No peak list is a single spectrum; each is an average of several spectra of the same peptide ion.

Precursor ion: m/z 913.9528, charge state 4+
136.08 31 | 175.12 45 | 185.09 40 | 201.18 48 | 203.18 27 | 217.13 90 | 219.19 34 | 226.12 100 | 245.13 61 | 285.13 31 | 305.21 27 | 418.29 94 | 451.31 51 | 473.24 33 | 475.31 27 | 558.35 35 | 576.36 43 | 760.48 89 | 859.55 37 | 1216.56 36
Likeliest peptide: [iTRAQ8plex]-LGTALVQDPQMSPFLDAFSNPETAEHFTER
Estimated confidence: 0.60
Also possible: other [0.40]
Assignments: y(1) = 175.12 | int SP = 185.09 | int PF-CO = 217.13 | int PQ = 226.12 | int PF = 245.13 | int HF = 285.13 | intact tag = 305.21 | b(1) = 418.29 | int PFLD = 473.24 | b(2) = 475.31 | b(3)-H2O = 558.35 | b(3) = 576.36 | b(5) = 760.48 | b(6) = 859.55

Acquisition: Sampled organism(s): Arabidopsis thaliana. Spectra were acquired by HCD fragmentation.